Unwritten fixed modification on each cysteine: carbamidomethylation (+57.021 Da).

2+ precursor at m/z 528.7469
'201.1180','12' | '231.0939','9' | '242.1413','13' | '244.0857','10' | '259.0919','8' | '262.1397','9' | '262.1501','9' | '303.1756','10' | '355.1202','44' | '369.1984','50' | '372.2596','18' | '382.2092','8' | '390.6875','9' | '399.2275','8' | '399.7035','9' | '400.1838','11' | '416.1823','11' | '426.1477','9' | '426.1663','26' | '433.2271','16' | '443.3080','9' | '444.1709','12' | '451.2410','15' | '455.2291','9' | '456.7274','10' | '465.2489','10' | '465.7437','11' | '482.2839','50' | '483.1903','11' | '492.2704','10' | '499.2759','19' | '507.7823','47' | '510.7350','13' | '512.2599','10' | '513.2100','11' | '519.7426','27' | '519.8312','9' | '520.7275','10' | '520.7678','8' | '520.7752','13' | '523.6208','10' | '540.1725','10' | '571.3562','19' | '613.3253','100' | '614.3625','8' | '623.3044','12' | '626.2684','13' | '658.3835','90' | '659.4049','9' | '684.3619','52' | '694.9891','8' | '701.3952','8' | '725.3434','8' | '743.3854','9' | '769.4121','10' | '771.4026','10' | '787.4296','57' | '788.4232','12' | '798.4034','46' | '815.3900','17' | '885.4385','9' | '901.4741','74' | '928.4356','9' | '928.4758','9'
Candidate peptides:
  EENAMLGHR: firm
Modified residues: none
Chemical formula: C42H69N15O15S
Precursor error: -2.4 ppm
Backbone bonds with an ion: 5 of 8
Precursor neutral mass: 1055.479 Da
Peaks accounted for: 231.09 [a2]; 259.09 [b2]; 355.12 [b3-H2O]; 369.20 [y3]; 399.70 [y7^2]; 426.17 [b4-H2O]; 444.17 [b4]; 465.25 [y4-NH3]; 482.28 [y4]; 519.74 [precursor-H2O^2]; 613.33 [y5]; 684.36 [y6]; 798.40 [y7]

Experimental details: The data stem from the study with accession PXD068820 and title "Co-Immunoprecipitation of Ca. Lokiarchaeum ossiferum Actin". This sample is of Candidatus Lokiarchaeum ossiferum origin. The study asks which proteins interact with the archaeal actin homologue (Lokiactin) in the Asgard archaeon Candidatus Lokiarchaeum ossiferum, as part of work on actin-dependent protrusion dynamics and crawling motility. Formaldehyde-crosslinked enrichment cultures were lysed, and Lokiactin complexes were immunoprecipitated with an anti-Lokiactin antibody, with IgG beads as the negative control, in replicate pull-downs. Sample conditions: material: formaldehyde-crosslinked cell lysate; treatment: anti-Lokiactin antibody pull-down; extract: immunoprecipitation, on-bead digest. The proteins had been digested by trypsin. Analysis was carried out on timsTOF HT.